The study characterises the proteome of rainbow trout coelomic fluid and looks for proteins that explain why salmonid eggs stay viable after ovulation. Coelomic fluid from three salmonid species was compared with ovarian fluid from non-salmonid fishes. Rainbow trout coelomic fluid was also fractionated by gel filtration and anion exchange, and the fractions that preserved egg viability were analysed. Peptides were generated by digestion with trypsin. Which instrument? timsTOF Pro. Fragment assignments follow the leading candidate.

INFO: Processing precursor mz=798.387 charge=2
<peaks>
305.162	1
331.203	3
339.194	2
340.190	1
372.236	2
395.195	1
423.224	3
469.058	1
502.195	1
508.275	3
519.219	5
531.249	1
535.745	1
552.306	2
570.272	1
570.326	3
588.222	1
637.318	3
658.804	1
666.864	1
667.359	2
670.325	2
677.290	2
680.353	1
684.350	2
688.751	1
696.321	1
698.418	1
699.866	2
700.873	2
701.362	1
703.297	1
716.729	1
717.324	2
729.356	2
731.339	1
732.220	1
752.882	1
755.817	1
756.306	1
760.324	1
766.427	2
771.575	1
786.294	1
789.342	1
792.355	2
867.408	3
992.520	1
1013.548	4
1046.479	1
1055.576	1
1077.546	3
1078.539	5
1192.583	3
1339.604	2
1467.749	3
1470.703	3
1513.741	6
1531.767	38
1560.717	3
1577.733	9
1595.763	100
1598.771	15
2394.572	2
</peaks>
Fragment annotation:
1595.763: precursor
519.219: b4
1013.548: y9-CH4SO
1192.583: y10
1077.546: y9
637.318: y5
508.275: y4
867.408: y7
729.356: b6
1339.604: y11
701.362: a6
502.195: b4-NH3
395.195: y3
535.745: b9-H2O(2+)
Hits:
- KQM[Oxidation]DPLTEELM[Oxidation]TK, probability 0.90
Mods: oxidation on M3 and oxidation on M11; Backbone bonds with an ion: 7 of 12; Precursor neutral mass: 1594.759 Da; Order not fixed by the main ion series: K1-Q2, P5-L6, T7-E8, M11-K13